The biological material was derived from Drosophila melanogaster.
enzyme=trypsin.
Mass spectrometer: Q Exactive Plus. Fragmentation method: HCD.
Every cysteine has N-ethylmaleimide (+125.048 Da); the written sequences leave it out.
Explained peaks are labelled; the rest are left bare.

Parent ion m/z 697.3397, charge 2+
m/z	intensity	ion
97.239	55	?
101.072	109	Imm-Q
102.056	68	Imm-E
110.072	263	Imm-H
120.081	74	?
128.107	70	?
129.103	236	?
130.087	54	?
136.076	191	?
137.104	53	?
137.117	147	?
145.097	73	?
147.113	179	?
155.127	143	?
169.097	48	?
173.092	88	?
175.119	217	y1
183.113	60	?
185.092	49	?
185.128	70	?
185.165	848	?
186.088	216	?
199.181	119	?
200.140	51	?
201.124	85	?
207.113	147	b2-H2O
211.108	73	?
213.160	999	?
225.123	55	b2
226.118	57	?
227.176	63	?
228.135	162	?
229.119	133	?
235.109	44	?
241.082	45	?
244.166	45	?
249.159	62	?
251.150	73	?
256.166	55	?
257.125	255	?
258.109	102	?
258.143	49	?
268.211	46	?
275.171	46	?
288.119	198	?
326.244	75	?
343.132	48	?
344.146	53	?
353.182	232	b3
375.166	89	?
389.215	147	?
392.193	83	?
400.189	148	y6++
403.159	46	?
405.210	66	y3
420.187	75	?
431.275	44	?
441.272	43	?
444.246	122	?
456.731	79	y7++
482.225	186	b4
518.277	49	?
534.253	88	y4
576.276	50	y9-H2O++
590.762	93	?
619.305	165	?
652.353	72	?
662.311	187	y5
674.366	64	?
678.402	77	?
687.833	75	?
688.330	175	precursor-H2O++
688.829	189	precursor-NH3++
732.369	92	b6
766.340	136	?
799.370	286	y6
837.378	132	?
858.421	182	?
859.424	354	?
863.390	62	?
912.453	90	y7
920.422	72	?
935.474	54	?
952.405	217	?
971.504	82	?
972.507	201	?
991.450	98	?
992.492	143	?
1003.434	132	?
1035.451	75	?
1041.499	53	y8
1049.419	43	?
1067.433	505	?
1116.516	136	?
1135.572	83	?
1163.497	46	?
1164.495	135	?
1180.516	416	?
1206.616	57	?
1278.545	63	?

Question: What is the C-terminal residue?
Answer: R (arginine).

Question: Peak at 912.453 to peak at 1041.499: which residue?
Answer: Gap 129.046: glutamate (E), residue mass 129.043.

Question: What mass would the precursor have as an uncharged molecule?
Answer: The value is 1392.665 Da, the product of (m/z − 1.00728) and 2.

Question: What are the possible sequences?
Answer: (pyro)-QLQELHQETER
P(correct): 98%
Likely co-fragmented peptide: VLIDDAM(ox)TENQK/2 at m/z 696.84, with y1 147.113, b2 213.160, y2 275.171, b3 326.244, y3 389.215, b4 441.272, y5 619.305, y6 766.340, y7 837.378, y8 952.405, y9 1067.433, y10 1180.516